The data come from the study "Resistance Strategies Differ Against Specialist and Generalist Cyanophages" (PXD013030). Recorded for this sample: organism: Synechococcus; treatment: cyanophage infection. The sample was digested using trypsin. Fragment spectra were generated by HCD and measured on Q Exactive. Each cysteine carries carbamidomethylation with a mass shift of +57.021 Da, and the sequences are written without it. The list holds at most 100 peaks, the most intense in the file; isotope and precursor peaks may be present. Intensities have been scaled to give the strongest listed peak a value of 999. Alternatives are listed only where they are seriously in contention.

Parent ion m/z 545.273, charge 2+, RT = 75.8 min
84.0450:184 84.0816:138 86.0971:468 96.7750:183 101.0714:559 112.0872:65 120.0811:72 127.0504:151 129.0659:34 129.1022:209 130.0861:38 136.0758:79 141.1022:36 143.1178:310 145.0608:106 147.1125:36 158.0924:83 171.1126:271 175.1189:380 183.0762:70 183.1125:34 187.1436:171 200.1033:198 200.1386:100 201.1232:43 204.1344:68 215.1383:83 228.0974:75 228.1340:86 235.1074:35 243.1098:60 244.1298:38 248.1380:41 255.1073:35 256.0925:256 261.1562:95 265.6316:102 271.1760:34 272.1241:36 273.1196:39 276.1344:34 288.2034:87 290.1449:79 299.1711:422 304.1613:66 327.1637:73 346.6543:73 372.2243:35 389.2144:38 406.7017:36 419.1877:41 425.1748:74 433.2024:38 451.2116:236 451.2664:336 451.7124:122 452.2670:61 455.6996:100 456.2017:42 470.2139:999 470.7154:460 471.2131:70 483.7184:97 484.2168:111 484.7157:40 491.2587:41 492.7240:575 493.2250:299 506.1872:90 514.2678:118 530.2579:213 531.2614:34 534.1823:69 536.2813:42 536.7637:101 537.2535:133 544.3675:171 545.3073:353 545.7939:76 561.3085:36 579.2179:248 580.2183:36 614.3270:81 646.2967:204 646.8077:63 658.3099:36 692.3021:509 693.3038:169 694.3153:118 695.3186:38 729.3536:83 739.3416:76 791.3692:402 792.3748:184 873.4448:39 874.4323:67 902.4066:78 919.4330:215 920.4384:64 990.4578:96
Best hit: VAQVLCES(fo)R
Estimated confidence: 90%
Lower-ranked matches: n/a
PTMs: formylation on S8 | Formula: C44H76N14O16S | Explained intensity: 38% | Backbone bonds with an ion: 8 of 8 | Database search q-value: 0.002 | Observed mass: 1088.531 Da | Residues the ladder does not order: none
Fragment ions: 101.0714 = immonium Q | 692.3021 = y5 | 86.0971 = immonium L/I | 299.1711 = b3 | 791.3692 = y6 | 175.1189 = y1 | 143.1178 = a2 | 171.1126 = b2 | 579.2179 = y4 | 451.2116 = y7-H2O(2+) | 919.4330 = y7 | 84.0450 = immonium E-H2O | 792.3748 = y6 13C | 693.3038 = y5 13C | 451.7124 = y7-H2O(2+) 13C | 990.4578 = y8 | 158.0924 = y1-NH3 | 290.1449 = y2 | 902.4066 = y7-NH3 | 346.6543 = y5(2+) | 112.0872 = immonium R-NH3 | 920.4384 = y7 13C | 419.1877 = y3 | 273.1196 = y2-NH3 | 580.2183 = y4 13C | 271.1760 = a3